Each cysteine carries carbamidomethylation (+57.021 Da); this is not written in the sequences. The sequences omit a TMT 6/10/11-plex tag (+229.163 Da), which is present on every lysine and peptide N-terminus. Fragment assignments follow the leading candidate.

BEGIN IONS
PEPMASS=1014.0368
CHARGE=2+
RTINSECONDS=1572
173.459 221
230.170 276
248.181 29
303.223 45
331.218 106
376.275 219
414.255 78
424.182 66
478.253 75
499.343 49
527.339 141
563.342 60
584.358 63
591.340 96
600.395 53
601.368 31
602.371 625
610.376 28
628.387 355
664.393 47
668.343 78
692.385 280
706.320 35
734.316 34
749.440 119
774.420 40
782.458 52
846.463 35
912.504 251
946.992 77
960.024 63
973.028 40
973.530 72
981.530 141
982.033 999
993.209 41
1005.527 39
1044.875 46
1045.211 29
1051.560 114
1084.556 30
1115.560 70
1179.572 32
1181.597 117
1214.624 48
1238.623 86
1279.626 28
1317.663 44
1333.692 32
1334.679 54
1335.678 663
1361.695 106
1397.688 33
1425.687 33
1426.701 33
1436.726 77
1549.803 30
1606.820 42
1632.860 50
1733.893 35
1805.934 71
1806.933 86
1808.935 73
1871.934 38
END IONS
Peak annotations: 982.033 [prec-CH4SO^2], 1335.678 [y(10)], 602.371 [y(3)], 628.387 [b(4)-CH4SO], 692.385 [b(4)], 230.170 [intact tag], 912.504 [y(5)], 376.275 [y(1)], 527.339 [b(3)-CH4SO], 749.440 [y(4)], 1181.597 [y(8)], 1051.560 [b(9)-CH4SO], 331.218 [b(1)], 1361.695 [b(11)-CH4SO], 591.340 [b(3)], 1238.623 [y(9)], 414.255 [b(2)-CH4SO], 668.343 [y(10)^2], 1436.726 [y(11)], 478.253 [b(2)], 1115.560 [b(9)], 424.182 [internal PGPGD], 584.358 [y(3)-H2O], 563.342 [a(3)], 782.458 [b(6)-CH4SO], 1214.624 [b(10)-CH4SO], 664.393 [a(4)], 303.223 [a(1)], 1317.663 [y(10)-H2O], 1005.527 [prec-NH3^2], 846.463 [b(6)], 1426.701 [b(11) M+1], 1425.687 [b(11)], 1549.803 [y(12)], 1084.556 [y(7)]
Possible sequences: {"TM(+15.99)LTPGPGDYFPEK": "99%"}
From protein: Ciliary microtubule associated protein 1A (CIMAP1A, Q96PU9)
Residues: 97-110
Protein's organism: Homo sapiens

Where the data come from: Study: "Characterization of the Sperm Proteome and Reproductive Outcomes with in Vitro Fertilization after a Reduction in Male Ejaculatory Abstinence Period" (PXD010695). The sample was prepared from Homo sapiens. Recorded for this sample: material: sperm from semen; clinical group: normal. The peptides result from digestion with trypsin. Note that the data were acquired on Orbitrap Fusion with HCD fragmentation.